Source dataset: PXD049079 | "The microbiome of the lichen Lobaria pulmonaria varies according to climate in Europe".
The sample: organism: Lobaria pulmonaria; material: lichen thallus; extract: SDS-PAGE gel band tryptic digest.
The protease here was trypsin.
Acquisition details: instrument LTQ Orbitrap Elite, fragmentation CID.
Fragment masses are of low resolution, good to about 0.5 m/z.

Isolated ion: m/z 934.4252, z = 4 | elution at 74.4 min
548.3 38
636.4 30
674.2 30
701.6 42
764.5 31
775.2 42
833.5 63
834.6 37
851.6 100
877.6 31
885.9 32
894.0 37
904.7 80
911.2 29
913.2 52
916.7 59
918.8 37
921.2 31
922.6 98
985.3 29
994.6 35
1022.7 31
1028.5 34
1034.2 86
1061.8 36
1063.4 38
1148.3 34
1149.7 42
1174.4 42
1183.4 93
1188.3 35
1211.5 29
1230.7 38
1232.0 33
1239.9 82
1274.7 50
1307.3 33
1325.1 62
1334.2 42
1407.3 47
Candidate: HSHYAAVNNPYFFDQTDGGN(+0.98)GALSTFASESPIYR - very low; alternatively HSHYAAVNN(+0.98)PYFFDQTDGGNGALSTFASESPIYR - very low; alternatively HSHYAAVN(+0.98)NPYFFDQTDGGNGALSTFASESPIYR - very low; alternatively HSHYAAVNNPYFFDQ(+0.98)TDGGNGALSTFASESPIYR - very low
Localization is not certain.
Peak assignments, assuming the first:
- y7, 851.6
- y8, 922.6
- b22++, 1183.4
- b23++, 1239.9
- b26++, 1407.3
- b12++, 701.6
- b13++, 775.2
- y4, 548.3
- b19++, 1061.8
- b9, 994.6
- y6, 764.5
- b28-H2O+++, 985.3